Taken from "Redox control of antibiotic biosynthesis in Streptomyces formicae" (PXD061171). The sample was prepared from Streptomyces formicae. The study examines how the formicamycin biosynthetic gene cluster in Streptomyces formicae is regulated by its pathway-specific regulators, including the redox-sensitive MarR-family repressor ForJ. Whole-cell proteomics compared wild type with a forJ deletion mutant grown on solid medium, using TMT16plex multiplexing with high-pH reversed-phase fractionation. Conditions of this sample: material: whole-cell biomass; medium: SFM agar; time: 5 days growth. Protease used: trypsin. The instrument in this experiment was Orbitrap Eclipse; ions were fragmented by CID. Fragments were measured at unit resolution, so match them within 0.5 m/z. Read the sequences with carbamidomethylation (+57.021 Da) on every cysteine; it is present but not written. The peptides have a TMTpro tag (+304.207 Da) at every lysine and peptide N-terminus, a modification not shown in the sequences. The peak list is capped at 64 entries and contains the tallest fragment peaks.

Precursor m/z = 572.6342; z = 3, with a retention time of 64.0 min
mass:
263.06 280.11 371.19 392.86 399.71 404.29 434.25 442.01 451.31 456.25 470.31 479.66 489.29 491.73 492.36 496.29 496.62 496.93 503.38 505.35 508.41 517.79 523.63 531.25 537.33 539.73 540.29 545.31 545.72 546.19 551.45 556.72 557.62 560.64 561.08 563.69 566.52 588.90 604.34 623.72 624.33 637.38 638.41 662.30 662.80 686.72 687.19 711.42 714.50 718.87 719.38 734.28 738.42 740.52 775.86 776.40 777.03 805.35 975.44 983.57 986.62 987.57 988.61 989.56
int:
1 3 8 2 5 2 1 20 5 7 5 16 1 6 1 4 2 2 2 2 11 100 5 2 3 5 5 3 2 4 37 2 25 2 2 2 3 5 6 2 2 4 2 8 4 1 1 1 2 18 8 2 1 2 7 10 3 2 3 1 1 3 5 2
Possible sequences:
1. EAVHGLAGHM[Oxidation]INF: very high
Calculated monoisotopic mass: 1714.8786 Da; Precursor error: +1.3 ppm; Share of listed intensity explained: 50%; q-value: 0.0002; Stretches of unproven order: E1-V3, G5-L6, A7-H9
Peaks accounted for: 280.11 [y2], 442.01 [b10+++], 456.25 [b6++], 479.66 [b11+++ or y9-NH3++], 517.79 [b12+++], 540.29 [y4], 556.72 [y10++], 588.90 [b9++], 604.34 [b3], 662.30 [b10++], 718.87 [b11++], 776.40 [b12++], 805.35 [y7], 975.44 [y9]